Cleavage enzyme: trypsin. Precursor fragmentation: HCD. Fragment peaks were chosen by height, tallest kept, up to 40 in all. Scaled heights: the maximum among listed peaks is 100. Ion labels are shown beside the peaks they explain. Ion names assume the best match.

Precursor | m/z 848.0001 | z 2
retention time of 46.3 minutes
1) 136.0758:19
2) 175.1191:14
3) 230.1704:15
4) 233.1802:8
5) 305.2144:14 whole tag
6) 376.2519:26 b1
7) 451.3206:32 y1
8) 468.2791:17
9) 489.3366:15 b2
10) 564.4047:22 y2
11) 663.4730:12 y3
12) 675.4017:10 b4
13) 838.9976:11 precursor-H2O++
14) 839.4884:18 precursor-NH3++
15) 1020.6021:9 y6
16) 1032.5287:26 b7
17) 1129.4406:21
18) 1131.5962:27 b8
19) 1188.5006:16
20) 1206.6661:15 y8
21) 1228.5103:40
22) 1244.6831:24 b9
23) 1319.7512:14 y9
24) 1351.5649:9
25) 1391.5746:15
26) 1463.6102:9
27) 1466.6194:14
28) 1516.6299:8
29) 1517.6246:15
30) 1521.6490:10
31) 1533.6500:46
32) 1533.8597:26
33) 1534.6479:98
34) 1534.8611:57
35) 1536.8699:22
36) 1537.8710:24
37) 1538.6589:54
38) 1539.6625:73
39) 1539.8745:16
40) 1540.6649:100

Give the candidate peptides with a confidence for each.
[TMTpro]-ALGENNEVLK[TMTpro]
Confidence: almost certain
Not ruled out: nothing close

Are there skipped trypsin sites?
Count: 0.

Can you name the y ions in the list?
y1, y2, y3, y6, y8 and y9.

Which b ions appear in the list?
b1, b2, b4, b7, b8 and b9.